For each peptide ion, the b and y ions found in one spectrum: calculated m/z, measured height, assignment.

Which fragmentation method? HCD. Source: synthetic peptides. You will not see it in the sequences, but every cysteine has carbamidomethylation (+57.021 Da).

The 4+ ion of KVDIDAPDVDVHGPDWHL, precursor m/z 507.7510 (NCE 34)
132.102 [100](y1) 228.171 [50](b2) 269.161 [440](y2) 286.158 [60](b5^2) 334.164 [40](y5^2) 343.198 [210](b3)
362.674 [30](y6^2) 431.204 [280](y7^2) 455.240 [330](y3) 456.282 [290](b4) 462.886 [850](y12^3) 480.738 [270](y8^2)
486.565 [10](y13^3) 538.251 [200](y9^2) 570.267 [30](y4) 571.309 [1000](b5) 587.786 [250](y10^2) 642.346 [430](b6)
645.299 [450](y11^2) 667.320 [120](y5) 693.826 [380](y12^2) 724.341 [420](y6) 729.344 [20](y13^2) 843.400 [10](y15^2)
854.425 [30](b8) 861.400 [200](y7) 960.469 [40](y8) 1075.496 [30](y9)

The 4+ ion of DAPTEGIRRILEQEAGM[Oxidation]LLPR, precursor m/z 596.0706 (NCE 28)
136.589 [10](y2^2) 175.119 [31](y1) 187.071 [175](b2) 193.132 [10](y3^2) 249.674 [21](y4^2) 272.172 [247](y2)
323.191 [82](y5^2) 351.702 [82](y6^2) 385.256 [217](y3) 387.221 [31](y7^2) 498.340 [351](y4) 536.950 [21](b14^3)
560.629 [21](b15^3) 579.636 [21](b16^3) 628.648 [31](b17^3) 645.375 [52](y5) 676.370 [10](b12^2) 700.053 [52](y18^3)
702.397 [175](y6) 732.404 [1000](y19^3) 740.399 [52](b13^2) 773.434 [41](y7) 804.921 [196](b14^2) 840.439 [134](b15^2)
868.950 [237](b16^2) 942.468 [103](b17^2) 999.010 [41](b18^2)

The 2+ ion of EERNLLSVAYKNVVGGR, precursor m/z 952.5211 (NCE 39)
175.119 [763](y1) 232.140 [105](y2) 259.092 [79](b2) 289.162 [368](y3) 388.230 [368](y4) 415.194 [342](b3)
482.272 [26](y9^2) 487.299 [237](y5) 529.237 [184](b4) 575.322 [53](y11^2) 601.342 [316](y6) 642.321 [132](b5)
709.375 [395](b12^2) 729.437 [211](y7) 755.405 [158](b6) 758.910 [105](b13^2) 823.478 [395](y15^2) 842.437 [263](b7)
888.000 [605](y16^2) 892.500 [290](y8) 941.505 [263](b8) 963.537 [605](y9) 1012.542 [526](b9) 1062.605 [342](y10)
1149.637 [1000](y11) 1175.605 [395](b10) 1262.722 [605](y12) 1303.700 [158](b11) 1375.806 [237](y13) 1417.743 [53](b12)
1489.849 [316](y14)

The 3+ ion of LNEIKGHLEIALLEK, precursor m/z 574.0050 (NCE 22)
228.134 [333](b2) 682.419 [333](y12^2) 746.940 [1000](y13^2) 803.962 [333](y14^2)